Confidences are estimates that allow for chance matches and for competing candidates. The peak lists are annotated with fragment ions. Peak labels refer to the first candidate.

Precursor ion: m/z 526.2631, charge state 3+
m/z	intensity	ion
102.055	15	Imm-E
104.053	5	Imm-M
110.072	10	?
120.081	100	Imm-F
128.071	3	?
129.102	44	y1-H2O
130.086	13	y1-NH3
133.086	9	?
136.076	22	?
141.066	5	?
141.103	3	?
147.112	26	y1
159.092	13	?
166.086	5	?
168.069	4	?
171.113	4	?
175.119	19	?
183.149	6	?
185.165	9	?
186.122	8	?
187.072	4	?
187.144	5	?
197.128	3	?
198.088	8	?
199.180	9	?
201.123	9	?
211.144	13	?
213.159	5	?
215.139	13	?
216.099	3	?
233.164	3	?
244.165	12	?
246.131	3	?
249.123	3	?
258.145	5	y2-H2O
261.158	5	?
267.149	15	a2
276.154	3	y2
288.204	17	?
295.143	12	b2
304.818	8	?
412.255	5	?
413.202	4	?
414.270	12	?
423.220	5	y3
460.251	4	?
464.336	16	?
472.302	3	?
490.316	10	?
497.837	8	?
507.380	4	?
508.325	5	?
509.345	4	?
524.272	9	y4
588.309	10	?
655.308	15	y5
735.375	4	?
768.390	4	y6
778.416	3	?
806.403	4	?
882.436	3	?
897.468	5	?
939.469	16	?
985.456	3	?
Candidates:
- FFLTNGEIMTFEK, 0.99
Formula: C74H109N15O21S
Share of listed intensity explained: 43%
Protein: Mannose-binding protein C (MBL2, P11226)
Location: 138-150
Protein's organism: Homo sapiens
Precursor neutral mass: 1575.767 Da

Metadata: This one is from Homo sapiens. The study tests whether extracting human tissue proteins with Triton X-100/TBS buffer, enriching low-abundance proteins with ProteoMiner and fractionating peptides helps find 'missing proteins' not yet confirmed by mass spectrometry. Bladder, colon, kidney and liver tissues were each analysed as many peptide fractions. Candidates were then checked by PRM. The sample: material: liver tissue; method: LC-MS/MS, Q Exactive HF. Protein digestion was performed with trypsin. Fragmentation: HCD.